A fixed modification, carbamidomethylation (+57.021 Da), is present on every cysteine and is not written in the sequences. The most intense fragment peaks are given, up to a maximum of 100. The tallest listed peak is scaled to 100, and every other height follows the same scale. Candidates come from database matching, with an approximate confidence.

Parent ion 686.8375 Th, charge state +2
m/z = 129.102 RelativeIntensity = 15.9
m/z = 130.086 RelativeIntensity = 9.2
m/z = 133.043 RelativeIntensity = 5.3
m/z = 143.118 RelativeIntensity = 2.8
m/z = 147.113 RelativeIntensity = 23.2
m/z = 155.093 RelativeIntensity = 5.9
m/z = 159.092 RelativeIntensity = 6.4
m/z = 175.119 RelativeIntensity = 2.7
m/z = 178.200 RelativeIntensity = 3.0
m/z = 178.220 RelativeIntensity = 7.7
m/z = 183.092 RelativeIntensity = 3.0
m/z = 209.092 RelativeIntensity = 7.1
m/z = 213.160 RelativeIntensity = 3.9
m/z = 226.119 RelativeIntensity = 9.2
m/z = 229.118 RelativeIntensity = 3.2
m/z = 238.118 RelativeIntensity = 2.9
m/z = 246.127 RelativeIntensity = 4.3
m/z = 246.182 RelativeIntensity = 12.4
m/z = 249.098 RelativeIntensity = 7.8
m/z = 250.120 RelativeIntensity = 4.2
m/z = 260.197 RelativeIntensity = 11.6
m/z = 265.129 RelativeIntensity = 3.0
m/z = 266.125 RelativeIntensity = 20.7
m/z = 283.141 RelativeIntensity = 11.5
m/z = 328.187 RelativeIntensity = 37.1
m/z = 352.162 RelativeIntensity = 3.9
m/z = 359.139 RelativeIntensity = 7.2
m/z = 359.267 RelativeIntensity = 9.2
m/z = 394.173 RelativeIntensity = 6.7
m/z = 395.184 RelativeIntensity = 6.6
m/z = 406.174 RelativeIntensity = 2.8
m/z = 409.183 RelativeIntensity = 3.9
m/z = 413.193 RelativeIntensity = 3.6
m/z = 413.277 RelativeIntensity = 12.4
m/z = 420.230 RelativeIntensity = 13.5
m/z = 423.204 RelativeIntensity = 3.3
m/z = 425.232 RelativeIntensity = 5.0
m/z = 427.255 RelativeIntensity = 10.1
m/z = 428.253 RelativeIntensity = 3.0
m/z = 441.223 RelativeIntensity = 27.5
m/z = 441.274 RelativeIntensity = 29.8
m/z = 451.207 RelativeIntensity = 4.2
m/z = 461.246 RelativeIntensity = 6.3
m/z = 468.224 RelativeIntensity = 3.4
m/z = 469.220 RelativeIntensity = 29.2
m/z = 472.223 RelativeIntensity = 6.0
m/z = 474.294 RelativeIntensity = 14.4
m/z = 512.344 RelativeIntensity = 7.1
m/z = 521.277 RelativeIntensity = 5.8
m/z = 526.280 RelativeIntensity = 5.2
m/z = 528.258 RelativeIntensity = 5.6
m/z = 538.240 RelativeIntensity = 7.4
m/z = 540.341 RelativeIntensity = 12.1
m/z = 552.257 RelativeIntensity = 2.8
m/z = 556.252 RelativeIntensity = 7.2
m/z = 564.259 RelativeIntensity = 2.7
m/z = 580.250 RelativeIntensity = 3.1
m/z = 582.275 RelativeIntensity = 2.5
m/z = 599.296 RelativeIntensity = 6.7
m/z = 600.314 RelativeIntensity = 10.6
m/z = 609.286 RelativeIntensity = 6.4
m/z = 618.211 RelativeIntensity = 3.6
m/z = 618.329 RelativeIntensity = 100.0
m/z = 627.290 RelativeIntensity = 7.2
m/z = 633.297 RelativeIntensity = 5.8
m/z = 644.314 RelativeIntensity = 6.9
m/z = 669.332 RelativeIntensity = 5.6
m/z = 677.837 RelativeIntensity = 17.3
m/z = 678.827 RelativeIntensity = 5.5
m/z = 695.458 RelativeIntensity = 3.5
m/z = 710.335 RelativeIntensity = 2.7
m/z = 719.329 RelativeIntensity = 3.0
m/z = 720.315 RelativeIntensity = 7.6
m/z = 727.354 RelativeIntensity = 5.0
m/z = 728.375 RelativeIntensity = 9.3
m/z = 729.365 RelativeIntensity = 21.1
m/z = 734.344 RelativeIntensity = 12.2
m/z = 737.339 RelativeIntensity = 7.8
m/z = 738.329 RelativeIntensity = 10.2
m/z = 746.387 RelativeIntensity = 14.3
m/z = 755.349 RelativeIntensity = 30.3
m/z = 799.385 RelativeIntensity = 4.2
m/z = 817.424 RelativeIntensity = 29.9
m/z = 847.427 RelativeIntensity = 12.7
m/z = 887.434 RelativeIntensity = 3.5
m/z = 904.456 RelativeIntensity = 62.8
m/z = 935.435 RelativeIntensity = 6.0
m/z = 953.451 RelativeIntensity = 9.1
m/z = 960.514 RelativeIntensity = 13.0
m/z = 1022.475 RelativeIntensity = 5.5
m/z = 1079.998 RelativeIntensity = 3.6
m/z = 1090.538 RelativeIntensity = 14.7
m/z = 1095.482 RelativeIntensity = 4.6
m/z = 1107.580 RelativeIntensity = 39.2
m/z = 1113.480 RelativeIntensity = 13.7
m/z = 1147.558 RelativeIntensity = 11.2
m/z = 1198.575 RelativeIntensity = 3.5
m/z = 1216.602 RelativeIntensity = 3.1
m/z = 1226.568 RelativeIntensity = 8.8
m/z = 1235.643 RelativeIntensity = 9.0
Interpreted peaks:
129.102	y1-H2O
130.086	y1-NH3
133.043	immonium C(cam)
147.113	y1
159.092	immonium W
209.092	b2-NH3
226.119	b2
260.197	y2
265.129	b3-H2O
283.141	b3
359.139	int PTC
420.230	y3
441.223	a4
451.207	b4-H2O
468.224	b9-H2O++
469.220	b4
472.223	int PTCI
521.277	y4
528.258	a5
538.240	b5-H2O
556.252	b5
599.296	a6
600.314	y5-H2O
618.329	y5
627.290	b6
677.837	precursor-H2O++
727.354	a7
728.375	y6-H2O
729.365	y6-NH3
737.339	b7-H2O
746.387	y6
755.349	b7
817.424	y7
887.434	y8-NH3
904.456	y8
935.435	b9-H2O
953.451	b9
1090.538	y9
1113.480	b10
1147.558	y10
1198.575	a11
1226.568	b11
Assignment: KN(-nh3)GWSAQPTCIK - fair
Precursor neutral mass: 1371.660 Da

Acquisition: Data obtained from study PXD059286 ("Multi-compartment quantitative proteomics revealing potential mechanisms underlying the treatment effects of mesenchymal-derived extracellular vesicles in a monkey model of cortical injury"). The biological source of the sample is Macaca mulatta. Sample details: material: depleted plasma; health: cortical injury of primary motor cortex; time: 14 days after injury (before second infusion). Digestion of the proteins employed trypsin. Acquisition details: instrument Orbitrap Fusion Lumos, fragmentation HCD.